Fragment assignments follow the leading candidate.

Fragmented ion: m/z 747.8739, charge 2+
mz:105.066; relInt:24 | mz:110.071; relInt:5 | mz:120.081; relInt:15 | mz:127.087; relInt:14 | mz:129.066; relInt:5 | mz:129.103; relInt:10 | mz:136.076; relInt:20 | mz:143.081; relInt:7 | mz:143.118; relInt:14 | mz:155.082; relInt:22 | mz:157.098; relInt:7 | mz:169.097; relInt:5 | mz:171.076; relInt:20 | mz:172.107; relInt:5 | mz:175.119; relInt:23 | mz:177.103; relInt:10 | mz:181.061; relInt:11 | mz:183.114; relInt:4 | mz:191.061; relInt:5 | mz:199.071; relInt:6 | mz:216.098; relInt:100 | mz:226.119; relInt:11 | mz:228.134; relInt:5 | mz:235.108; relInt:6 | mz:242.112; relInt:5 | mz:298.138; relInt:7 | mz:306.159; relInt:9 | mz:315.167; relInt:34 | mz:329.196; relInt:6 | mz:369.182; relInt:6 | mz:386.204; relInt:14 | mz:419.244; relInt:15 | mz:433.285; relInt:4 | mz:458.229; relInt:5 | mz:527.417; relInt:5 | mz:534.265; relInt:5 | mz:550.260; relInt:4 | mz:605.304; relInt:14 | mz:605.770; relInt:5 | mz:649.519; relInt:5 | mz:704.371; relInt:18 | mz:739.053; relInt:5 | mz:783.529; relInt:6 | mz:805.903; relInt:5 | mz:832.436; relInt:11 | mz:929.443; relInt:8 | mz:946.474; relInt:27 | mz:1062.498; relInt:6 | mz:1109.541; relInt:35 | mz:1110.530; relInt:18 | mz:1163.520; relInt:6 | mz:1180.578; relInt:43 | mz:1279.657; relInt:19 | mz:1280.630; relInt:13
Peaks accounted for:
| m/z | ion |
|---|---|
| 175.119 | y1 +R |
| 306.159 | y2 +M |
| 419.244 | y3 +I |
| 534.265 | y4 +D |
| 605.304 | y5 +A |
| 704.371 | y6 +V |
| 832.436 | y7 +Q |
| 946.474 | y8 +N |
| 1109.541 | y9 +Y |
| 1180.578 | y10 +A |
| 1279.657 | y11 +V |
| 216.098 | b2 +SQ |
| 315.167 | b3 +V |
| 386.204 | b4 +A |
| 929.443 | y8-NH3 |
| 199.071 | b2-NH3 |
| 298.138 | b3-NH3 |
| 369.182 | b4-NH3 |
| 228.134 | int(QV) |
| 235.108 | int(AY) |
| 136.076 | immonium Y |
Candidate: SQVAYNQVADIMR (confident, 99%)
Modified residues: none
Precursor mass error: +2.4 ppm
Intensity explained: 59%
Bonds covered: 11 of 12
Protein: Myosin, light polypeptide 3, skeletal muscle (MYL1, A0A669EYH8)
Protein positions: 25-37
Termini: one end was not made by the enzyme
Order not shown by the fragments: S1-Q2

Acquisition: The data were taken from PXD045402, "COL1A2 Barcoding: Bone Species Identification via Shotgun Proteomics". The sample: material: bone; organism: Xiphias gladius (swordfish); extract: EDTA-decalcified, heat-gelatinized collagen, trypsin digest. The peptides result from digestion with trypsin. Measured on Q Exactive (HCD).